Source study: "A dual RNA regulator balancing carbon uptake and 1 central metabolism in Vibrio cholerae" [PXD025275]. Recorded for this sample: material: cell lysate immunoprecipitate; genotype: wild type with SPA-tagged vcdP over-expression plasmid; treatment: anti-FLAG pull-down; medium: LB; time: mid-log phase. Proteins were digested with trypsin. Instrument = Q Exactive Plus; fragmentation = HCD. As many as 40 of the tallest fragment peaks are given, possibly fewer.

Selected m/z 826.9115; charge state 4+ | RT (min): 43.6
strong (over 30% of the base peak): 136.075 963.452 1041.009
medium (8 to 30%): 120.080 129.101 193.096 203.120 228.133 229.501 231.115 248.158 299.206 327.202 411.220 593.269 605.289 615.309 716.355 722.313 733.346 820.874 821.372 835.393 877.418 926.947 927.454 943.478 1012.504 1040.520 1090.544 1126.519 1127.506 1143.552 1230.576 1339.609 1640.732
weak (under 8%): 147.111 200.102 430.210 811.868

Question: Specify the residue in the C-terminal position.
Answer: Lysine (K)

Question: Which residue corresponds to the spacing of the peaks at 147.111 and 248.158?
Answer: The gap is 101.047, which matches threonine (T), residue mass 101.048.

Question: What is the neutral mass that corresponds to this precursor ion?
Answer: 3303.617 Da = 4 × (m/z − 1.00728).

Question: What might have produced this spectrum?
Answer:
- MVAQYEIAGYVGGLVLGTDHSAENITGFYTK (99%)

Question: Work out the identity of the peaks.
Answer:
F immonium 120.08
y1-H2O 129.10
Y immonium 136.08
y1 147.11
int. AQ 200.10
a2 203.12
int. NI 228.13
b2 231.12
y2 248.16
int. VGGL 327.20
y3 411.22
b4 430.21
b5 593.27
y5 615.31
y6 716.36
b6 722.31
y15-H2O++ 811.87
y15++ 820.87
y15++ M+1 821.37
b7 835.39
y16++ 877.42
y17++ 926.95
y17++ M+1 927.45
y8 943.48
b9 963.45
y20++ 1040.52
b10 1126.52
y10 1143.55
y11 1230.58
b13 1339.61
y15 1640.73